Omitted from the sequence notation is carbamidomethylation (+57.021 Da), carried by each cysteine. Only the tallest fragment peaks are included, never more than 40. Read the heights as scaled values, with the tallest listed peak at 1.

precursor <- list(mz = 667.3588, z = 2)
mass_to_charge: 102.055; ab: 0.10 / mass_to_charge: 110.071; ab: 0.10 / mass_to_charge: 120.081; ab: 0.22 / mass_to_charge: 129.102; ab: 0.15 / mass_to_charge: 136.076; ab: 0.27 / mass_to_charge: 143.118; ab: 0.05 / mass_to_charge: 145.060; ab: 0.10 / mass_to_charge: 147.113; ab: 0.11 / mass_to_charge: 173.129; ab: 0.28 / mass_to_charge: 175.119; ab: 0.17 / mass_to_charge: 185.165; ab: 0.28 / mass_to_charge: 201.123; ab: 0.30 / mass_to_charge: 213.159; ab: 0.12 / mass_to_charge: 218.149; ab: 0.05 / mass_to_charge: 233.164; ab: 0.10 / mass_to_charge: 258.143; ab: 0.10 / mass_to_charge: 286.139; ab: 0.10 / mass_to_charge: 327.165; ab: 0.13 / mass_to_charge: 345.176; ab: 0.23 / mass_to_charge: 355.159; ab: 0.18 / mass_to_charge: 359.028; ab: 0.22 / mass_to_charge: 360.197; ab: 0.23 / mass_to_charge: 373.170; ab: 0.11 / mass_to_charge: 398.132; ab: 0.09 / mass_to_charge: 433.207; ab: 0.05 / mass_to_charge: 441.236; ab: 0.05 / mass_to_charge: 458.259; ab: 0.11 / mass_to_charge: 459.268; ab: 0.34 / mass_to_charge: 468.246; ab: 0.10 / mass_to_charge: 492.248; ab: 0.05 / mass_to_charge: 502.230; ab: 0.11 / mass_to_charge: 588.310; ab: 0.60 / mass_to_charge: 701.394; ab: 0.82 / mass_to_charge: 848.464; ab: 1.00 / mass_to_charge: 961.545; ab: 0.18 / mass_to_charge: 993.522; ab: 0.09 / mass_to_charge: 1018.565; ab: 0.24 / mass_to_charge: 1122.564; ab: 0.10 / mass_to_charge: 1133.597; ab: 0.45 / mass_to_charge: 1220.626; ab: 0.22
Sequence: LSDGLFLEVANR
Posterior probability: 0.99
Also possible: none close
Formula: C59H96N16O19
Theoretical neutral mass: 1332.7038 Da
Mass error: -0.5 ppm
Share of listed intensity explained: 72%
Cleavages seen: 10 of 11
Protein: Isocitrate dehydrogenase (NAD(+)) 3 non-catalytic subunit gamma, isoform A (Idh3g, Q8MT18)
Residues: 230-241
Organism: Drosophila melanogaster
Ion assignments: 848.464 is y7+, 701.394 is y6+, 588.310 is y5+, 1133.597 is y10+, 459.268 is y4+, 201.123 is b2+, 173.129 is a2+, 1018.565 is y9+, 345.176 is a4+, 360.197 is y3+, 120.081 is immonium F, 1220.626 is y11+, 961.545 is y8+, 355.159 is b4-H2O+, 175.119 is y1+, 373.170 is b4+, 102.055 is immonium E, 286.139 is int(DGL), 468.246 is b5-H2O+, 433.207 is int(DGLF)

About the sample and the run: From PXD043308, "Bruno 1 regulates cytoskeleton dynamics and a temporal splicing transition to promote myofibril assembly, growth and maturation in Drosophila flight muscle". Sampled organism(s): Drosophila melanogaster. Conditions of this sample: material: flight muscle. Proteolytic enzyme: trypsin. Instrument = Q Exactive HF; fragmentation = HCD.